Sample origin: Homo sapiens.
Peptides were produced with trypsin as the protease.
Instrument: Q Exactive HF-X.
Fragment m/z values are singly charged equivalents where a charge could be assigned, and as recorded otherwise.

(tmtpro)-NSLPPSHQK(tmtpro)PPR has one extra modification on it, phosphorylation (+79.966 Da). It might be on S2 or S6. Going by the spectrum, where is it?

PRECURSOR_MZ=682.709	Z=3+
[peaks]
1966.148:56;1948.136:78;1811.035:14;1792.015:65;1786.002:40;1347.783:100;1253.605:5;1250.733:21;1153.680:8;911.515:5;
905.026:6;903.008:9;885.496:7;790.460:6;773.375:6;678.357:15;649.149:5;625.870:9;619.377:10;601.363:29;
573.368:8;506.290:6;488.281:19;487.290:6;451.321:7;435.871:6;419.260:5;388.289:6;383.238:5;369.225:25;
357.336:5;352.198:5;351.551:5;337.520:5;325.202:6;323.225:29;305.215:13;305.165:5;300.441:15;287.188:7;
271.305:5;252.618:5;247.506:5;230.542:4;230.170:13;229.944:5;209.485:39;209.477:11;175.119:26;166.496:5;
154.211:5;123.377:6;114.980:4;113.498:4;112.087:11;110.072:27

site: S2 | peptide: (tmtpro)-NS(ph)LPPSHQK(tmtpro)PPR. y8++ at 625.870, y8 at 1250.733 and y9 at 1347.783 will fit S2 but will not fit S6.

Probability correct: 0.99
Identified fragments:
y9: 1347.78
b3-H3PO4: 601.36
immonium H: 110.07
y1: 175.12
y3: 369.23
y8: 1250.73
b2-H3PO4: 488.28
intact tag: 305.22
immonium R-NH3: 112.09
y8++: 625.87
y7: 1153.68
b9-H3PO4++: 790.46
y3-NH3: 352.20
b1: 419.26